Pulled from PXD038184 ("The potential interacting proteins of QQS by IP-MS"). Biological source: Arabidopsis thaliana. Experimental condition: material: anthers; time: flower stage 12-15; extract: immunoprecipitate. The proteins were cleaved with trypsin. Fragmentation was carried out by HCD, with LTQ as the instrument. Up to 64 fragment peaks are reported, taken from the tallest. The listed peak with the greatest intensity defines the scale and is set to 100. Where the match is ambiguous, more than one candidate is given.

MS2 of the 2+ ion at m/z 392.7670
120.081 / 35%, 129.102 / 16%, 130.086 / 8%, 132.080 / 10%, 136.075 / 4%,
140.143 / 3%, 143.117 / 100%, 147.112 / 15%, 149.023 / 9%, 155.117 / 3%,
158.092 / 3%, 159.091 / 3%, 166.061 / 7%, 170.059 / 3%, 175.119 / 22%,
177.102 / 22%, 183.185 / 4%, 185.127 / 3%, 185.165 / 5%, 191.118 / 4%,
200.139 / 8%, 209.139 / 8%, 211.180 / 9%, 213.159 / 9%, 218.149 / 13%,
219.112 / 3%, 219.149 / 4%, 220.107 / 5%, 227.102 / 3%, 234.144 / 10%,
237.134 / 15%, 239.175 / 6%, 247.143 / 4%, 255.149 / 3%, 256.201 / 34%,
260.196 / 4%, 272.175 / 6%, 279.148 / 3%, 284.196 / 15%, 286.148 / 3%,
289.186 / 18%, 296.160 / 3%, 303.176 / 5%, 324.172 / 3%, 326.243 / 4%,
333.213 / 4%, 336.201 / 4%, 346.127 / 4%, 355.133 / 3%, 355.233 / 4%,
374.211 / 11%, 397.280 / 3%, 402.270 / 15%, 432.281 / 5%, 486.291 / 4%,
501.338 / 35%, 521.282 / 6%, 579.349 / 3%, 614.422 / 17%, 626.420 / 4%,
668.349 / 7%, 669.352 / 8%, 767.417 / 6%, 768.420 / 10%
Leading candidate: (+57.02)-LLVLAAK - fairly confident, 90%
Matched intensity: 51%
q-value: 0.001
Protein: T-complex protein 1 subunit theta (CCT8, Q94K05)
Protein's organism: Arabidopsis thaliana
Precursor neutral mass: 783.519 Da
Residues the ladder does not order: none
Interpreted peaks: 129.102 (y1-H2O), 130.086 (y1-NH3), 143.117 (a1), 147.112 (y1), 185.127 (internal-LA), 185.165 (internal-LV-CO), 200.139 (y2-H2O), 213.159 (internal-LV), 218.149 (y2), 256.201 (a2), 284.196 (b2), 289.186 (y3), 326.243 (internal-LVL), 355.233 (internal-VLAA), 397.280 (internal-LVLA), 402.270 (y4), 501.338 (y5), 614.422 (y6)